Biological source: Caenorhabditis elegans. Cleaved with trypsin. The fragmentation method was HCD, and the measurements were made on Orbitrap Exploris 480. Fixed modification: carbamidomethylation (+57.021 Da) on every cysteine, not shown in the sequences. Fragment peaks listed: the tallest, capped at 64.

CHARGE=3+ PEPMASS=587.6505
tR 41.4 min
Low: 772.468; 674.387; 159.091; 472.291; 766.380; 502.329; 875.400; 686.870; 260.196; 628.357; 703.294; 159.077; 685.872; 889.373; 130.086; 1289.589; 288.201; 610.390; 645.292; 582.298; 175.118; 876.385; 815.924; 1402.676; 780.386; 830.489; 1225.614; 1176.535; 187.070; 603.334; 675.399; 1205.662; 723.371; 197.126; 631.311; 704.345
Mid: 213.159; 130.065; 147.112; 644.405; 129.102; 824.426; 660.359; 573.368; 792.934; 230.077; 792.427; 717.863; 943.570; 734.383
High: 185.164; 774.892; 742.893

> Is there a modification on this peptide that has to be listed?
Affirmative: oxidation on M12.

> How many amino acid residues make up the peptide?
It has 15 residues.

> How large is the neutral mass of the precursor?
Computed: 1759.930 Da. Method: (m/z − 1.00728) × 3.

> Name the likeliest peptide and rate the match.
1. IVNDNFDLRPGM(ox)IIK (confidence 99%)

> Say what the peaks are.
y1-H2O = 129.10, y1-NH3 = 130.09, y1 = 147.11, a2 = 185.16, b2 = 213.16, int(ND) = 230.08, y2 = 260.20, y8 2+ = 472.29, y10 2+ = 603.33, y6-CH4SO = 610.39, y11-CH4SO 2+ = 628.36, y11 2+ = 660.36, y6 = 674.39, y13-CH4SO 2+ = 742.89, y13-NH3 2+ = 766.38, y13 2+ = 774.89, y14-CH4SO 2+ = 792.43, y14-CH4SO 2+ isotope = 792.93, y14 2+ = 824.43, y7 = 830.49, y8 = 943.57, y10 = 1205.66